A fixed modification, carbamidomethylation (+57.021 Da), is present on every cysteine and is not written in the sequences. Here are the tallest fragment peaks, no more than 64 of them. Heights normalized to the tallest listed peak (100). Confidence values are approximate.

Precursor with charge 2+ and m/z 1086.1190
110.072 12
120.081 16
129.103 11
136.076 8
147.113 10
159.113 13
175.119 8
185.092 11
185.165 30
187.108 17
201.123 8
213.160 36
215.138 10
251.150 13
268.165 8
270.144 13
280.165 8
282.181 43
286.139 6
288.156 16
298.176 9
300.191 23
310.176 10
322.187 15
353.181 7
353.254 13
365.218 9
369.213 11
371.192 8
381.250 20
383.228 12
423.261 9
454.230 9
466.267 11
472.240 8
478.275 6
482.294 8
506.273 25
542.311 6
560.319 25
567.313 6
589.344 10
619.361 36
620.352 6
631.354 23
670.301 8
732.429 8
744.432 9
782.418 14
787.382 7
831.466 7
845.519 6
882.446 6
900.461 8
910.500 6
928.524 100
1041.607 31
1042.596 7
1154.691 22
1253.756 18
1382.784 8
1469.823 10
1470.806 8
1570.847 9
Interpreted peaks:
- 147.113: y1 +K
- 310.176: y2 +Y
- 423.261: y3 +L
- 560.319: y4 +H
- 631.354: y5 +A
- 744.432: y6 +I
- 831.466: y7 +S
- 928.524: y8 +P
- 1041.607: y9 +L
- 1154.691: y10 +L
- 1253.756: y11 +V
- 1382.784: y12 +E
- 1469.823: y13 +S
- 213.160: b2 +LV
- 300.191: b3 +S
- 129.103: y1-H2O
- 542.311: y4-H2O
- 910.500: y8-H2O
- 282.181: b3-H2O
- 381.250: b4-H2O
- 482.294: b5-H2O
- 900.461: b9-H2O
- 185.165: a2
- 159.113: internal VS-CO
- 185.092: internal PS
- 187.108: internal VS
- 201.123: internal VT
- 251.150: internal HL
- 270.144: internal SVT-H2O
- 280.165: internal LPS-H2O
- 288.156: internal SVT
- 298.176: internal LPS
- 322.187: internal IAH
- 369.213: internal PSIA
- 506.273: internal PSIAH
- 110.072: imm(H)
- 136.076: imm(Y)
Peptide call: LVSVTTTSEVLLPSIAHLYK, probability 99%
Formula: C100H167N23O30
Error: -0.7 ppm
Explained intensity: 71%
Bonds covered: 15 of 19
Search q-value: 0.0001
Protein's organism: Neurospora crassa
Neutral mass: 2170.223 Da
Residues the ladder does not order: L1-V2, V4-T7

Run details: Sampled organism(s): Neurospora crassa. Sample conditions: strain: FGSC 2489; genotype: wild type; medium: Vogel's salts, pre-grown on 2% sucrose; treatment: glucomannodextrins; dose: 2 mM; time: 2 minute. Digestion was done with trypsin. Analysis was carried out on Q Exactive.